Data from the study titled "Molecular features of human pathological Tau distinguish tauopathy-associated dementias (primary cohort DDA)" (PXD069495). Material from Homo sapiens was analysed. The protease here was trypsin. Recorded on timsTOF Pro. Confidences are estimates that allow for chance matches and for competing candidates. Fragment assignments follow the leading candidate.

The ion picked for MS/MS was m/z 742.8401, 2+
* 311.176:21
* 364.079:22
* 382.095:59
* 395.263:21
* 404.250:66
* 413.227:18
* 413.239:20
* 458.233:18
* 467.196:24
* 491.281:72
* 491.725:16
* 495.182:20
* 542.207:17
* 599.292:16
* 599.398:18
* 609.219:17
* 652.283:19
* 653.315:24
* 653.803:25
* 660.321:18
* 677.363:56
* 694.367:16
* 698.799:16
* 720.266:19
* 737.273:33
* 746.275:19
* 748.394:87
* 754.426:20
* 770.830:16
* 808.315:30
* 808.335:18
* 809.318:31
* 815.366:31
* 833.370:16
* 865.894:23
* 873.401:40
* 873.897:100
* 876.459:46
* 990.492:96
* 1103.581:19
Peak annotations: 364.079 b3-H2O; 382.095 b3; 404.250 y4; 491.281 y5; 495.182 b4; 609.219 b5; 677.363 y6; 737.273 b6; 748.394 y7; 808.315 b7; 809.318 b7 isotope; 876.459 y8; 990.492 y9; 1103.581 y10
Putative peptide: C[+47.9847]TELNQAWSSLGK
Confidence: 0.85
Other contenders: -
PTMs: trioxidation on C1
Monoisotopic mass: 1483.6613 Da
Bonds covered: 7 of 12
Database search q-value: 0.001
From protein: Spectrin alpha chain, non-erythrocytic 1 (SPTAN1, Q13813)
Position in protein: 1314-1326
Species: Homo sapiens
Precursor neutral mass: 1483.666 Da